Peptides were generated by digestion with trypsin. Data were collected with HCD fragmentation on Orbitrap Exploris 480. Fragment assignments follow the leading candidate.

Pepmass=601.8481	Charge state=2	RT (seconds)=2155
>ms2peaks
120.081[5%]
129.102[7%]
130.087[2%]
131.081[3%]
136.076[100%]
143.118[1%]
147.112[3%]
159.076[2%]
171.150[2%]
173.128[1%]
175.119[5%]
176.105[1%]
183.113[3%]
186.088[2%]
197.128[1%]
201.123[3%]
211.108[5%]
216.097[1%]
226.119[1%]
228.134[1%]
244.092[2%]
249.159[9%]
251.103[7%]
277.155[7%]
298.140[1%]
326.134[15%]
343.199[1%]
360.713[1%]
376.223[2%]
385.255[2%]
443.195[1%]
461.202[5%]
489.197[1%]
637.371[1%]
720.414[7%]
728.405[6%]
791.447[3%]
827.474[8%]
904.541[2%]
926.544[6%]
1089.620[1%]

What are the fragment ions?
136.076 -> Y immonium, 226.119 -> internal PQ, 228.134 -> y2-H2O, 249.159 -> a2, 277.155 -> b2, 343.199 -> y3, 376.223 -> b3, 728.405 -> y6, 827.474 -> y7, 926.544 -> y8

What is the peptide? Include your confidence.
LYVVQTRPQV (confidence 99%)
Looks chimeric with: SAQDIANAELAPTHPIR/3 at m/z 601.98, with 159.076 -> b2, 175.119 -> y1, 385.255 -> y3, 720.414 -> y6, 791.447 -> y7, 904.541 -> y8